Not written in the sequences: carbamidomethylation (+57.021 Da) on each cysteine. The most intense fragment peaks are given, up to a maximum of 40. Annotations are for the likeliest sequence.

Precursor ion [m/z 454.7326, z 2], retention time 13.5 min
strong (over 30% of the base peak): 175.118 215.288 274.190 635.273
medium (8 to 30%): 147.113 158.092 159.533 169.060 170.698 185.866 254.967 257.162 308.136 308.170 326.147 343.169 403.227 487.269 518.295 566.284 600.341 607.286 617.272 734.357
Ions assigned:
158.092: y1-NH3+
169.060: b2-H2O+
175.118: y1+
257.162: y2-NH3+
274.190: y2+
326.147: b3-NH3+
343.169: b3+
403.227: y3+
566.284: y4+
617.272: b5-H2O+
635.273: b5+
Peptide call: EGRYEVR [99%]
Modifications: none; Elemental formula: C38H61N13O13; Calculated monoisotopic mass: 907.4512 Da; Precursor error: -0.6 ppm; Bonds covered: 4 of 6; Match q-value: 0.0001; Source protein: Alpha-crystallin (hspX, P9WMK1); Neutral mass: 907.451 Da

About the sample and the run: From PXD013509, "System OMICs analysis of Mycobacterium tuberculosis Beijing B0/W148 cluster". In terms of species, the sample is from Mycobacterium tuberculosis. Experimental condition: material: cells; medium: Middlebrook 7H9 with OADC; extract: whole-cell lysate, in-gel trypsin digest. Digest: trypsin. Tandem mass spectra were obtained on Q Exactive.